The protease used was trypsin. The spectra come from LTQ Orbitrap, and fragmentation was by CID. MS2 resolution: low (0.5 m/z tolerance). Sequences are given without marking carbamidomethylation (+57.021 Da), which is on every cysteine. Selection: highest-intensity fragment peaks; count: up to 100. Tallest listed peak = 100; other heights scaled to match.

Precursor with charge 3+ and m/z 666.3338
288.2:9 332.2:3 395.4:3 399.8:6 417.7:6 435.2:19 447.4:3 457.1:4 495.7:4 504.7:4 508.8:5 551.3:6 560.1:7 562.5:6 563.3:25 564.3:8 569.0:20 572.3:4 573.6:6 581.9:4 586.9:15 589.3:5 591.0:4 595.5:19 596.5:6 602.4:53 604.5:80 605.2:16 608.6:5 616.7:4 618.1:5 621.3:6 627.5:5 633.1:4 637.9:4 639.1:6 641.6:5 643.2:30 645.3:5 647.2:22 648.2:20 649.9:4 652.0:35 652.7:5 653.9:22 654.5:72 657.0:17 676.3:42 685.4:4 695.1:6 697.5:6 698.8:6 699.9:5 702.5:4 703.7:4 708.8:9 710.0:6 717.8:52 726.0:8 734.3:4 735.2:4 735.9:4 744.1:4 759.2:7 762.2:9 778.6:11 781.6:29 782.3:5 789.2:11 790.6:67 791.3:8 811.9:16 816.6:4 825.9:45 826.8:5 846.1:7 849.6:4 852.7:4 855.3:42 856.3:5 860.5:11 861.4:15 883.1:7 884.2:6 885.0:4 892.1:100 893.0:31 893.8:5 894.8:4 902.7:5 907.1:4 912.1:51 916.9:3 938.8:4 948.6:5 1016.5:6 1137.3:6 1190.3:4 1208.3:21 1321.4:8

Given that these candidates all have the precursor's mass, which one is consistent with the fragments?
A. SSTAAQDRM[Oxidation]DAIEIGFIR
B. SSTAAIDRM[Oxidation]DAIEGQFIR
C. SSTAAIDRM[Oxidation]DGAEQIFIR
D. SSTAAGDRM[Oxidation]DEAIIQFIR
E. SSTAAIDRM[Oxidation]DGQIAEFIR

Selected: D, SSTAAGDRM[Oxidation]DEAIIQFIR. Matched b and y ions stand at 13 for A, 13 for B, 13 for C, 25 for D and 13 for E.

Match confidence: almost certain, 99%
Fragment assignments:
604.5 → b12++
790.6 → y13++
717.8 → b14++
912.1 → y16++ or b17++
825.9 → y14++
676.3 → y5+
855.3 → b16++
781.6 → b15++ or y13-H2O++
563.3 → y4+
1208.3 → b12+
435.2 → y3+
595.5 → b12-H2O++
861.4 → y15++
789.2 → y6+
860.5 → y7+
762.2 → y12++
288.2 → y2+
708.8 → b14-H2O++
1321.4 → b13+
564.3 → y4+ iso1
1137.3 → b11+
504.7 → b10++